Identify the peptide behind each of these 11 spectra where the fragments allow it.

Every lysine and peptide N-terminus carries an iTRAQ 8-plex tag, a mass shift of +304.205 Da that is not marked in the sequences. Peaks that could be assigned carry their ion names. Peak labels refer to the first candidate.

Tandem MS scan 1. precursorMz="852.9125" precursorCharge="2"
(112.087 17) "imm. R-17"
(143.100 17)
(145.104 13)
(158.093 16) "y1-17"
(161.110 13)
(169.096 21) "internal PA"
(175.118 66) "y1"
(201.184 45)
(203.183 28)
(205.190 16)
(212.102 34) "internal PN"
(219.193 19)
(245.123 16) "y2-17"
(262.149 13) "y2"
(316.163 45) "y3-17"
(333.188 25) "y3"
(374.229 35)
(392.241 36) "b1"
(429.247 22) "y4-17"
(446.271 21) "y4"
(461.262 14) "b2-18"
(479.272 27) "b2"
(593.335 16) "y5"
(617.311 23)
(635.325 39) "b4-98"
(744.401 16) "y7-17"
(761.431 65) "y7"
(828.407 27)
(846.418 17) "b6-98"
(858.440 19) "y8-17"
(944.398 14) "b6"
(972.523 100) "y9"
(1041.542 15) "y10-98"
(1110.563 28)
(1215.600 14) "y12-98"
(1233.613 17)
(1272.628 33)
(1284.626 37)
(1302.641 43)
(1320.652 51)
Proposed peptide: SSSS[Phospho]PNPAFLASR
Confidence in the match: good, 95%
Chemical formula: C63[13C]7H114N20[15N]O26P | Intensity explained: 61% | Organism: Phaeodactylum tricornutum

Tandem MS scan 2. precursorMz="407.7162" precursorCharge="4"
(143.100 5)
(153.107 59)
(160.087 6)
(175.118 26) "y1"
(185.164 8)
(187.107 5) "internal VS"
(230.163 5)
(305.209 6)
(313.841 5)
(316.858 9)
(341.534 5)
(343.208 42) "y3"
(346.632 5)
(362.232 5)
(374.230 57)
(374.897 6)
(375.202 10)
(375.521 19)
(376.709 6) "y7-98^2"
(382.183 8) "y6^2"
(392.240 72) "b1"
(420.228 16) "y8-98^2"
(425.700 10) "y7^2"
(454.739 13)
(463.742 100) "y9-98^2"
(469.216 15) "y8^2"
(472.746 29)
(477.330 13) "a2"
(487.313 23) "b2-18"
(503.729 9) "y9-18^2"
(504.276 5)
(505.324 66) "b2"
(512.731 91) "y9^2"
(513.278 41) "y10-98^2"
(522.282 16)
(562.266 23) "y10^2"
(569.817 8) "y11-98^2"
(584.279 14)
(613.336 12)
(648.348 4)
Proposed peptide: SLVSSSPRS[Phospho]PAR
Confidence in the match: good, 95%
Chemical formula: C58[13C]7H115N21[15N]O24P | Intensity explained: 66% | Organism: Phaeodactylum tricornutum

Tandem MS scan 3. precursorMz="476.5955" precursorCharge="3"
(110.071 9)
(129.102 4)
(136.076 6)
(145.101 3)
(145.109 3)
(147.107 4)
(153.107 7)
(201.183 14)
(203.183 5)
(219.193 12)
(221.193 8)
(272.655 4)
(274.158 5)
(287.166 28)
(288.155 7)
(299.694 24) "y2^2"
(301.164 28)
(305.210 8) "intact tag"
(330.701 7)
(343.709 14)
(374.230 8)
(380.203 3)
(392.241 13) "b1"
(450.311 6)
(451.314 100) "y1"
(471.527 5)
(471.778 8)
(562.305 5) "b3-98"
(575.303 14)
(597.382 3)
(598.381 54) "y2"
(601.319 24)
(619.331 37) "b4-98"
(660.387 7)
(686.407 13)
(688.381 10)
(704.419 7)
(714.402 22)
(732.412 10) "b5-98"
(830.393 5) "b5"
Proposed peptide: STS[Phospho]GLFK
Confidence in the match: fair, 70%
Alternatives: ST[Phospho]SGLFK, speculative, 25%
Organism: Phaeodactylum tricornutum

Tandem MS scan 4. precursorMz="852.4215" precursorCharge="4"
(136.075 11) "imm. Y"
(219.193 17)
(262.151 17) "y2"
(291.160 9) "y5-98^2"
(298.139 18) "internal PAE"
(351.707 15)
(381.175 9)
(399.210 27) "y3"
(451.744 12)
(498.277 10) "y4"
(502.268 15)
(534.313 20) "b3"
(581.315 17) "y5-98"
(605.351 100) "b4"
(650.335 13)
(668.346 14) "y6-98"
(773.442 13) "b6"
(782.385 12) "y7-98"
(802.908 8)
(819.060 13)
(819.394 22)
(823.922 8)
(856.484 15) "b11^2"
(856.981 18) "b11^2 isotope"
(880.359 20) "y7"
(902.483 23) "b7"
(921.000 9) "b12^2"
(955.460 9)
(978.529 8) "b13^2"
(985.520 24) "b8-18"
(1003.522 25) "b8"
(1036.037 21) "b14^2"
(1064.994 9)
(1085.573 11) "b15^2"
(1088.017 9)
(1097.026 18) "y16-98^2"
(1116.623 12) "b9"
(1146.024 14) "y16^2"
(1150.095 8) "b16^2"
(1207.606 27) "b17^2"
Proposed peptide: TAGAPAETIYKEDDVEDLNST[Phospho]VHSR
Confidence in the match: good, 85%
Alternatives: TAGAPAETIYKEDDVEDLNS[Phospho]TVHSR, speculative, 10%
Chemical formula: C128[13C]14H229N38[15N]2O54P | Intensity explained: 77% | Organism: Phaeodactylum tricornutum

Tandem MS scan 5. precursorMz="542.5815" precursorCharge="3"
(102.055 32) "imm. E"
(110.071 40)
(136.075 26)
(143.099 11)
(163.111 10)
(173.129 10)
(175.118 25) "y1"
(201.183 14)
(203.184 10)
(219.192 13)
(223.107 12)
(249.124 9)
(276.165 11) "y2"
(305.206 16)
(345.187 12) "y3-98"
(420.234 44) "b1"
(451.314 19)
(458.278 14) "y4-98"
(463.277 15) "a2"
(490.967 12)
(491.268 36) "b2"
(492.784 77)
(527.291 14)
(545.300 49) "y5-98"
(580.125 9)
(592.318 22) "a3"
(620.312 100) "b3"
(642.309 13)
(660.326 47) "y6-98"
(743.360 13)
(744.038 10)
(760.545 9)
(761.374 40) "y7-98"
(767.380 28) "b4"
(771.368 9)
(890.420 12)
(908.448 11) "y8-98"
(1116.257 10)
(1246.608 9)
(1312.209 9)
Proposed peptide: DAEFTDSLS[Phospho]TR
Confidence in the match: fair, 65%
Alternatives: DAEFTDS[Phospho]LSTR, speculative, 25%
Organism: Phaeodactylum tricornutum

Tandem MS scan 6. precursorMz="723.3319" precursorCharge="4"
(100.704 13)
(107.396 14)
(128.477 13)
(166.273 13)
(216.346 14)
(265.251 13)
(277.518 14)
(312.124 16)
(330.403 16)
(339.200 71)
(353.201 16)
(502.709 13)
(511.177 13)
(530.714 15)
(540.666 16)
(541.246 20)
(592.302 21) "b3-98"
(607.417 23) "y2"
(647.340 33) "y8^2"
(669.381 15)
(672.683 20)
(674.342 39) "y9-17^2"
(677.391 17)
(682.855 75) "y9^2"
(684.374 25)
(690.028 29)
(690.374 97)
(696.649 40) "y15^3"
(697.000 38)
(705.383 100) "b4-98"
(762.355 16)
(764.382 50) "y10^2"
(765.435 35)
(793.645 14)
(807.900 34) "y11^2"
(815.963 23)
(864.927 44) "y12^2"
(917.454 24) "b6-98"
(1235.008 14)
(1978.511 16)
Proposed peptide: S[Phospho]MSLPDM[Oxidation]NSYAAQQEDDKR
Confidence in the match: firm, 99%
Chemical formula: C102[13C]14H189N32[15N]2O45PS2 | Intensity explained: 43% | Organism: Phaeodactylum tricornutum

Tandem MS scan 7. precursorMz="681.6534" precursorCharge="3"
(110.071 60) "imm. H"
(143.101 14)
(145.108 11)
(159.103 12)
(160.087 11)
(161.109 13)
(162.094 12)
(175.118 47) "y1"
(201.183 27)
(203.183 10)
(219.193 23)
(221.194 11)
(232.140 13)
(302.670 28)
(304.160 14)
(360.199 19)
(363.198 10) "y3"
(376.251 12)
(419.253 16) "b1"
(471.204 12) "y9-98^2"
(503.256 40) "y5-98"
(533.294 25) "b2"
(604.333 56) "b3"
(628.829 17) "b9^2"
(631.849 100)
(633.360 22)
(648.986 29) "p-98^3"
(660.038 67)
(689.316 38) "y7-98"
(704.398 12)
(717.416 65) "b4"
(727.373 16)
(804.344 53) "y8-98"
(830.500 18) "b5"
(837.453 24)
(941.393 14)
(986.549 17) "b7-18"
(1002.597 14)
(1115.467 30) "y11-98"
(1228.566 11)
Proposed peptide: NNALISSHDADAS[Phospho]STR
Confidence in the match: good, 90%
Chemical formula: C72[13C]7H132N26[15N]O34P | Intensity explained: 51% | Organism: Phaeodactylum tricornutum

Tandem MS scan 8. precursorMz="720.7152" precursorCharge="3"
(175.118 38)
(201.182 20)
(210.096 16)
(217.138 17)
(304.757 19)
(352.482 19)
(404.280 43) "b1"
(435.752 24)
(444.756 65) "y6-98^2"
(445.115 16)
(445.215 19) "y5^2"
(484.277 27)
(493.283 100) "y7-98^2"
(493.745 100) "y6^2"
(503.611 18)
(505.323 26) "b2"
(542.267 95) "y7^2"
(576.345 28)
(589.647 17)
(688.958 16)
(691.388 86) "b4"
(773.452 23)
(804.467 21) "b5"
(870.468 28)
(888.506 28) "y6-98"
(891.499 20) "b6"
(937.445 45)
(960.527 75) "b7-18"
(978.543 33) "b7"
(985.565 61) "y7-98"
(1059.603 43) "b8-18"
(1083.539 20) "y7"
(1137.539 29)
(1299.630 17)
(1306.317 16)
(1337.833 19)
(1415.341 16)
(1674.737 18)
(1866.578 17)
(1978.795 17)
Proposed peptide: VTADLSSVPPPSSS[Phospho]K
Confidence in the match: tentative, 45%
Alternatives: VTADLSSVPPPSS[Phospho]SK, speculative, 25%; VTADLSSVPPPS[Phospho]SSK, speculative, 25%
Organism: Phaeodactylum tricornutum

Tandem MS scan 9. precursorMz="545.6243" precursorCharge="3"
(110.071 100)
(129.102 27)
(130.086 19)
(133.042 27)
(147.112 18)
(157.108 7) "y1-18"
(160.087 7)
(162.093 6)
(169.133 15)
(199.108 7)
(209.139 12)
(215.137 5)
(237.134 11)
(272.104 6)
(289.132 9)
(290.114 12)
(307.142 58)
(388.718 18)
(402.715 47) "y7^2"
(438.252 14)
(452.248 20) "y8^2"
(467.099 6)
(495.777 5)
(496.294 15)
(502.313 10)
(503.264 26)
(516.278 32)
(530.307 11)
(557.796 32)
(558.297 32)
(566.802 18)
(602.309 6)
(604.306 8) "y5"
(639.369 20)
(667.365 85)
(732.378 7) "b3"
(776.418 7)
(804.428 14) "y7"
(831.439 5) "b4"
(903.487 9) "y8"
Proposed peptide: LS[Phospho]FVTVDSNLR
Confidence in the match: tentative, 55%

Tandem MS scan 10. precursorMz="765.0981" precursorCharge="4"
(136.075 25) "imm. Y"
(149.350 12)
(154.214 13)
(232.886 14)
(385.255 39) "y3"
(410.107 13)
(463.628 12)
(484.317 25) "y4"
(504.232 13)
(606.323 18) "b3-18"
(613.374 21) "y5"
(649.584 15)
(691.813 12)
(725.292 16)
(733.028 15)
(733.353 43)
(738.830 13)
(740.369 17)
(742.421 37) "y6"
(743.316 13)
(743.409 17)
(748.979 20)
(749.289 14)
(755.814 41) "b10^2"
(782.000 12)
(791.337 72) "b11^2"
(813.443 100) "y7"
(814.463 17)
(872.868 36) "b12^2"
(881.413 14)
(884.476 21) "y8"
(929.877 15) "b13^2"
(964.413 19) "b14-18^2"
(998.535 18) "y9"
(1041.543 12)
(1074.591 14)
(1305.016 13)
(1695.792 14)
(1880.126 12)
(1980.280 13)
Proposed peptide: AM[Oxidation]TPDRY[Phospho]M[Oxidation]GAAYNSNNAAEEVPLR
Confidence in the match: tentative, 50%
Alternatives: AM[Oxidation]T[Phospho]PDRYM[Oxidation]GAAYNSNNAAEEVPLR, speculative, 35%
Organism: Phaeodactylum tricornutum

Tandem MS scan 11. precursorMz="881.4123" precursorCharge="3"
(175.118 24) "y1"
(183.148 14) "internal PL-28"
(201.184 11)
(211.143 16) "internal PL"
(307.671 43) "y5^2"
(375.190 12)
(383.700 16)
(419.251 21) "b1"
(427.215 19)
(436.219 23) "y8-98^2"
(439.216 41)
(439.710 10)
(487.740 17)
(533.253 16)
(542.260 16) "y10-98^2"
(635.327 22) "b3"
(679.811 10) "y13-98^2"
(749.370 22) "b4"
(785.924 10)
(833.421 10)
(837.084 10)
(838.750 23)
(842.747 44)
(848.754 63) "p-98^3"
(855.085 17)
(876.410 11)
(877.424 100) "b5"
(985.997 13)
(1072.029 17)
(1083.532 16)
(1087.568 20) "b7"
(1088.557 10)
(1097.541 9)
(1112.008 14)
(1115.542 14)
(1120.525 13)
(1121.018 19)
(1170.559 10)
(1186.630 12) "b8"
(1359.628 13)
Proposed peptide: NSENQPLVTSSPDTSS[Phospho]PARDR
Confidence in the match: fair, 75%
Alternatives: NSENQPLVTSSPDTS[Phospho]SPARDR, speculative, 15%; NSENQPLVTSSPDT[Phospho]SSPARDR, speculative, 10%
Organism: Phaeodactylum tricornutum

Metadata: The sample under study is from Phaeodactylum tricornutum. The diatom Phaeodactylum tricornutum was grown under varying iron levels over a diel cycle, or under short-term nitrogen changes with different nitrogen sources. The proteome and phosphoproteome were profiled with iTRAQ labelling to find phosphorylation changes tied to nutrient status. The sample was digested using trypsin. Instrument used: LTQ Orbitrap Velos.